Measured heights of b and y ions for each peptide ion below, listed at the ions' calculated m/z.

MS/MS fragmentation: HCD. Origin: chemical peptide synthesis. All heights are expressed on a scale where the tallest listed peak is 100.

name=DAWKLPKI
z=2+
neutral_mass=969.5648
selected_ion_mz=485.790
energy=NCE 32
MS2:
1. 132.102 35.30 (y1)
2. 187.071 32.96 (b2)
3. 260.197 29.15 (y2)
4. 357.250 100.00 (y3)
5. 373.151 24.35 (b3)
6. 392.758 29.13 (y6^2+)
7. 428.276 33.86 (y7^2+)
8. 470.334 37.21 (y4)
9. 501.246 13.77 (b4)
10. 598.429 47.90 (y5)
11. 614.330 61.18 (b5)
12. 711.382 14.22 (b6)
13. 784.508 30.32 (y6)
14. 839.477 3.56 (b7)
//

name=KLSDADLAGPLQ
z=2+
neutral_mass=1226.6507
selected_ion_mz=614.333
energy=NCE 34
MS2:
1. 147.076 100.00 (y1)
2. 242.186 2.42 (b2)
3. 260.160 14.18 (y2)
4. 329.218 2.24 (b3)
5. 357.213 25.59 (y3)
6. 372.200 2.73 (b7^2+)
7. 407.719 7.06 (b8^2+)
8. 414.235 26.64 (y4)
9. 436.230 6.60 (b9^2+)
10. 444.245 3.32 (b4)
11. 484.756 3.04 (b10^2+)
12. 485.272 6.47 (y5)
13. 515.282 6.05 (b5)
14. 598.356 2.34 (y6)
15. 630.309 15.25 (b6)
16. 743.393 17.43 (b7)
17. 784.420 0.89 (y8)
18. 814.430 22.30 (b8)
19. 871.452 75.88 (b9)
20. 968.505 4.88 (b10)
21. 1081.589 22.86 (b11)
//

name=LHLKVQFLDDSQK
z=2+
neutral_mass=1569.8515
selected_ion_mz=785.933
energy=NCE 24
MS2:
1. 147.113 10.88 (y1)
2. 251.150 100.00 (b2)
3. 364.234 85.79 (b3)
4. 477.230 37.79 (y4)
5. 492.329 20.13 (b4)
6. 591.398 35.99 (b5)
7. 660.862 47.02 (y11^2+)
8. 705.341 29.22 (y6)
9. 712.880 24.87 (b12^2+)
10. 729.391 24.46 (y12^2+)
11. 866.525 20.15 (b7)
12. 980.468 42.36 (y8)
13. 1079.537 53.91 (y9)
14. 1094.636 24.28 (b9)
15. 1207.632 52.73 (y10)
16. 1209.663 34.20 (b10)
17. 1320.716 68.21 (y11)
//

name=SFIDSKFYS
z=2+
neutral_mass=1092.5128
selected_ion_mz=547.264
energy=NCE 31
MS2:
1. 106.050 14.54 (y1)
2. 235.108 100.00 (b2)
3. 269.113 8.98 (y2)
4. 348.192 6.16 (b3)
5. 416.182 3.55 (y3)
6. 430.213 3.68 (y7^2+)
7. 463.219 5.24 (b4)
8. 503.748 0.75 (y8^2+)
9. 544.277 12.92 (y4)
10. 550.251 3.49 (b5)
11. 631.309 35.57 (y5)
12. 678.346 4.26 (b6)
13. 746.336 55.76 (y6)
14. 825.414 15.70 (b7)
15. 859.420 40.84 (y7)
16. 988.477 2.42 (b8)
17. 1006.488 0.54 (y8)
//

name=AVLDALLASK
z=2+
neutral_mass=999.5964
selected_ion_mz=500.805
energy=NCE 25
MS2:
1. 147.113 0.92 (y1)
2. 171.113 44.31 (b2)
3. 234.145 2.86 (y2)
4. 284.197 6.39 (b3)
5. 305.182 5.15 (y3)
6. 399.224 2.21 (b4)
7. 415.753 18.55 (y8^2+)
8. 418.266 5.05 (y4)
9. 465.287 3.15 (y9^2+)
10. 470.261 1.89 (b5)
11. 531.350 5.62 (y5)
12. 583.345 1.31 (b6)
13. 602.387 13.93 (y6)
14. 696.429 1.29 (b7)
15. 717.414 36.50 (y7)
16. 767.466 0.70 (b8)
17. 830.498 100.00 (y8)
18. 929.567 1.12 (y9)
//

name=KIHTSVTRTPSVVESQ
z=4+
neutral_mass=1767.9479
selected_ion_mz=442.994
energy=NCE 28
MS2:
1. 147.076 27.47 (y1)
2. 234.108 11.98 (y2)
3. 242.186 1.67 (b2)
4. 284.166 1.37 (b5^2+)
5. 333.700 0.74 (b6^2+)
6. 379.245 2.56 (b3)
7. 403.563 3.68 (b11^3+)
8. 436.586 1.73 (b12^3+)
9. 469.609 2.11 (b13^3+)
10. 480.293 1.33 (b4)
11. 512.623 0.75 (b14^3+)
12. 512.799 1.89 (b9^2+)
13. 541.634 1.82 (b15^3+)
14. 567.325 1.00 (b5)
15. 604.841 28.25 (b11^2+)
16. 654.375 100.00 (b12^2+)
17. 666.393 1.17 (b6)
18. 703.909 42.21 (b13^2+)
19. 768.431 18.82 (b14^2+)
//

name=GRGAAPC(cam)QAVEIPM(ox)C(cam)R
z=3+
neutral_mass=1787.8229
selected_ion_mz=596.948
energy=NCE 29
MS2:
1. 175.119 6.73 (y1)
2. 255.643 19.54 (b6^2+)
3. 290.123 24.66 (y4^2+)
4. 335.658 19.96 (b7^2+)
5. 342.188 4.38 (b4)
6. 346.665 3.60 (y5^2+)
7. 399.687 33.11 (b8^2+)
8. 413.226 33.11 (b5)
9. 435.206 89.70 (b9^2+)
10. 460.720 2.22 (y7^2+)
11. 484.740 30.76 (b10^2+)
12. 510.278 2.96 (b6)
13. 549.261 25.39 (b11^2+)
14. 579.238 100.00 (y4)
15. 605.803 4.88 (b12^2+)
16. 670.309 17.09 (b7)
17. 692.322 36.28 (y5)
18. 788.357 2.94 (y14^2+)
19. 798.368 16.77 (b8)
20. 821.364 72.22 (y6)
21. 866.408 3.20 (y15^2+)
22. 869.405 38.45 (b9)
23. 920.433 31.25 (y7)
24. 968.473 8.11 (b10)
25. 991.470 15.53 (y8)
26. 1097.516 18.74 (b11)
27. 1119.529 2.82 (y9)
28. 1210.600 3.55 (b12)
//

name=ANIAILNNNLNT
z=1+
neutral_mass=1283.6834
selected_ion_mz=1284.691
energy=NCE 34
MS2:
1. 186.087 38.23 (b2)
2. 234.108 2.55 (y2)
3. 299.171 97.75 (b3)
4. 347.193 1.40 (y3)
5. 370.208 100.00 (b4)
6. 461.235 0.75 (y4)
7. 483.293 39.87 (b5)
8. 596.377 7.68 (b6)
9. 689.321 0.58 (y6)
10. 710.420 1.67 (b7)
11. 802.405 0.71 (y7)
12. 824.462 2.62 (b8)
13. 938.505 1.58 (b9)
14. 1051.589 0.60 (b10)
//

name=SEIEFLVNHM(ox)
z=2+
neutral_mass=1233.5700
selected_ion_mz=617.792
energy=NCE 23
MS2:
1. 166.053 14.20 (y1)
2. 217.082 87.16 (b2)
3. 303.112 11.51 (y2)
4. 330.166 45.24 (b3)
5. 388.692 2.90 (y6^2+)
6. 417.155 47.36 (y3)
7. 453.213 1.99 (y7^2+)
8. 459.209 43.43 (b4)
9. 509.755 55.52 (y8^2+)
10. 516.224 72.90 (y4)
11. 535.269 1.73 (b9^2+)
12. 574.276 3.23 (y9^2+)
13. 606.277 29.59 (b5)
14. 629.308 59.72 (y5)
15. 719.361 26.17 (b6)
16. 776.376 100.00 (y6)
17. 818.429 11.95 (b7)
18. 905.419 93.26 (y7)
19. 932.472 1.37 (b8)
20. 1018.503 53.42 (y8)
21. 1069.531 7.12 (b9)
//

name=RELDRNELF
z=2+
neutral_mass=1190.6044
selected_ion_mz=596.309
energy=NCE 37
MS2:
1. 166.086 21.90 (y1)
2. 279.170 9.03 (y2)
3. 286.151 8.71 (b2)
4. 335.685 20.68 (b5^2+)
5. 392.707 14.00 (b6^2+)
6. 399.235 9.34 (b3)
7. 457.228 71.19 (b7^2+)
8. 513.770 17.57 (b8^2+)
9. 514.262 100.00 (b4)
10. 670.363 3.27 (b5)
11. 678.357 38.82 (y5)
12. 793.384 6.46 (y6)
13. 906.468 19.64 (y7)
14. 1035.510 18.04 (y8)
//

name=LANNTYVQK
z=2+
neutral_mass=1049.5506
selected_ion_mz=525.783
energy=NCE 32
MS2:
1. 147.113 38.11 (y1)
2. 185.128 76.71 (b2)
3. 275.171 28.22 (y2)
4. 299.171 10.38 (b3)
5. 374.240 26.61 (y3)
6. 413.214 4.77 (b4)
7. 433.722 9.74 (y7^2+)
8. 469.241 6.68 (y8^2+)
9. 514.262 9.22 (b5)
10. 537.303 28.03 (y4)
11. 638.351 33.08 (y5)
12. 677.325 3.71 (b6)
13. 752.394 33.59 (y6)
14. 866.437 100.00 (y7)
15. 937.474 56.25 (y8)
//

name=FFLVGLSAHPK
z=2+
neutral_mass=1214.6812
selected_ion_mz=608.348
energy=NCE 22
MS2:
1. 147.113 9.17 (y1)
2. 244.166 28.10 (y2)
3. 295.144 81.54 (b2)
4. 381.224 7.29 (y3)
5. 408.228 77.49 (b3)
6. 452.262 8.81 (y4)
7. 461.279 38.87 (y9^2+)
8. 507.297 25.27 (b4)
9. 534.814 10.84 (y10^2+)
10. 539.294 28.91 (y5)
11. 564.318 7.10 (b5)
12. 652.378 16.60 (y6)
13. 677.402 5.53 (b6)
14. 709.399 100.00 (y7)
15. 808.468 54.79 (y8)
16. 921.552 39.72 (y9)
17. 972.530 12.10 (b9)
//

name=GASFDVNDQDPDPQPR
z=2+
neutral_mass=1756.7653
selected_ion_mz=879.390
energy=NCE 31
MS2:
1. 129.066 1.95 (b2)
2. 175.119 2.70 (y1)
3. 216.098 8.07 (b3)
4. 272.172 23.88 (y2)
5. 363.166 1.11 (b4)
6. 400.230 1.72 (y3)
7. 478.193 7.73 (b5)
8. 497.283 100.00 (y4)
9. 577.262 4.36 (b6)
10. 612.310 1.89 (y5)
11. 640.797 0.26 (y11^2+)
12. 709.363 43.38 (y6)
13. 806.332 1.67 (b8)
14. 824.390 8.97 (y7)
15. 934.390 0.92 (b9)
16. 952.448 7.76 (y8)
17. 1049.417 1.62 (b10)
18. 1067.475 8.86 (y9)
19. 1181.518 21.03 (y10)
20. 1261.497 0.53 (b12)
21. 1280.587 6.21 (y11)
22. 1358.550 0.23 (b13)
23. 1395.614 7.03 (y12)
24. 1486.608 0.33 (b14)
25. 1542.682 0.57 (y13)
//

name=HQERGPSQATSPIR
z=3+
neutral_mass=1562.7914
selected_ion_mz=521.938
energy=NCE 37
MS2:
1. 175.119 26.10 (y1)
2. 193.132 1.14 (y3^2+)
3. 266.125 8.94 (b2)
4. 276.138 3.43 (b4^2+)
5. 288.203 1.23 (y2)
6. 304.649 3.74 (b5^2+)
7. 353.175 1.55 (b6^2+)
8. 385.256 11.89 (y3)
9. 396.691 3.79 (b7^2+)
10. 460.720 11.57 (b8^2+)
11. 472.288 14.03 (y4)
12. 496.239 7.16 (b9^2+)
13. 546.763 4.10 (b10^2+)
14. 573.336 24.41 (y5)
15. 585.323 7.42 (y11^2+)
16. 590.279 7.23 (b11^2+)
17. 608.290 1.37 (b5)
18. 644.373 22.89 (y6)
19. 649.844 38.79 (y12^2+)
20. 713.873 100.00 (y13^2+)
21. 772.431 4.32 (y7)
22. 792.375 1.58 (b7)
23. 859.463 4.67 (y8)
24. 920.433 1.37 (b8)
25. 956.516 4.89 (y9)
26. 991.470 0.92 (b9)
27. 1013.537 7.23 (y10)
//